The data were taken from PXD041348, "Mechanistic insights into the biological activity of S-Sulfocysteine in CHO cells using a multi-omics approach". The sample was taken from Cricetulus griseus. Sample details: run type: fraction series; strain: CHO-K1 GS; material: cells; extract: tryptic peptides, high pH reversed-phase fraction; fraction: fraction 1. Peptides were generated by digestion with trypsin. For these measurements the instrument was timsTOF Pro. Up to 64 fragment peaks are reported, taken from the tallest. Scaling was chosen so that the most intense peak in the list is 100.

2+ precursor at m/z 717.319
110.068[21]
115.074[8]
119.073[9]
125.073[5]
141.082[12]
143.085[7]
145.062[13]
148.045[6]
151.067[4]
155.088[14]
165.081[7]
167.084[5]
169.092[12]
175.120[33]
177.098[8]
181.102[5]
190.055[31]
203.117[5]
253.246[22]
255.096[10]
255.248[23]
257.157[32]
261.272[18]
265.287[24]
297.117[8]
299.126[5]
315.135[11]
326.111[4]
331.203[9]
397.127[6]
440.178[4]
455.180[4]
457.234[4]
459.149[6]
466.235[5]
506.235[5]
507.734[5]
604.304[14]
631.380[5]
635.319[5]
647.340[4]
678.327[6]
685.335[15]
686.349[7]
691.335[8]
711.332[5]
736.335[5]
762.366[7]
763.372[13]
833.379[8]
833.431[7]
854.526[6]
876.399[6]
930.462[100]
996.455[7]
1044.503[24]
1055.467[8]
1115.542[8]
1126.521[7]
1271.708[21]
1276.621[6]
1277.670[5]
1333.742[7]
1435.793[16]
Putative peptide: (ac)-M(ox)EANPAASGTDGVR 99%
PTMs: acetylation on the N-terminus and oxidation on M1
Molecular formula: C56H92N18O24S
Monoisotopic mass: 1432.6253 Da
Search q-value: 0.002
Source protein: RIKEN cDNA 1810037I17 gene (C1H4orf3, G3I8Y1)
Position in protein: 1-14
Protein's organism: Cricetulus griseus
Annotated peaks: y10 930.462, y1 175.120, y2-NH3 257.157, b1 190.055, y11 1044.503, y6 604.304, b2-CH4SO 255.096, y7 691.335, y12 1115.542, y8 762.366, b4-CH4SO 440.178